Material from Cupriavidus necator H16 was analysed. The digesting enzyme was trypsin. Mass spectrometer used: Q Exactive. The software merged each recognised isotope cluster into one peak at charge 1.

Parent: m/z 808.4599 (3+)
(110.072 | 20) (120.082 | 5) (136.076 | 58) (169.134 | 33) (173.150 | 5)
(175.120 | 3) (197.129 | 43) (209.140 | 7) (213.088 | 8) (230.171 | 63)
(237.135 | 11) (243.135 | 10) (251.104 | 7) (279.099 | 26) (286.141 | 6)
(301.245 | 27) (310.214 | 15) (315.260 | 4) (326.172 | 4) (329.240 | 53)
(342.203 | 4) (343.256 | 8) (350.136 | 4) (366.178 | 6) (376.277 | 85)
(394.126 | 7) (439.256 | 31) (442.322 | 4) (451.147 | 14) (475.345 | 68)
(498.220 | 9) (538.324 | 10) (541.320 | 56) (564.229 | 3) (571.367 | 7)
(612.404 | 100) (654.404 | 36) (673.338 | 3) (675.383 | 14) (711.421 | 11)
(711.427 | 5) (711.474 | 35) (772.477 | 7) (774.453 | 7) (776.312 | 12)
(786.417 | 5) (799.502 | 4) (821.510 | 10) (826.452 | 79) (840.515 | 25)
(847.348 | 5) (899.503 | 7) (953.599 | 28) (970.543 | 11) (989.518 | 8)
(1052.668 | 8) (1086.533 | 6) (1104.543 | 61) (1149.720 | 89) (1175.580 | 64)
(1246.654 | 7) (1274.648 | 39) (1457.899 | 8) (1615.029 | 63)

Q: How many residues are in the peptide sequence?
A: Residue count: 18.

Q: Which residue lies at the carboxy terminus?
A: It is lysine (K).

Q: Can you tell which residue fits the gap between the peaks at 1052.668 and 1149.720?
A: A residue mass of 97.053, that of proline (P), matches the observed gap of 97.052.

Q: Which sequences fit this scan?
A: (tmt)-VPDIGDYDAVPVIEVHVK(tmt)
Confidence: very strong, 99%

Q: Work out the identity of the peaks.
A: y3 (612.40) | y8 (1149.72) | y1 (376.28) | b6 (826.45) | y2 (475.35) | b9 (1175.58) | whole tag (230.17) | b8 (1104.54) | imm(Y) (136.08) | b3 (541.32) | b1 (329.24) | int VP (197.13) | b10 (1274.65) | b4 (654.40) | y4 (711.47) | int VP-CO (169.13) | int PVIE (439.26) | y6 (953.60) | a1 (301.25) | int DY (279.10) | y5 (840.52) | imm(H) (110.07) | int PVI (310.21) | int GDYD (451.15) | int PVIEVH (675.38) | int VH (237.14) | b5 (711.42) | int PVIEV (538.32) | int IE (243.14) | int PDIGD (498.22) | int PD (213.09) | y7 (1052.67) | b7 (989.52) | a10 (1246.65) | int DY-CO (251.10) | int VH-CO (209.14) | int DYD (394.13) | int EVH (366.18) | b8-H2O (1086.53) | int DIG (286.14) | int PDI (326.17) | int VIE (342.20) | int YDA (350.14)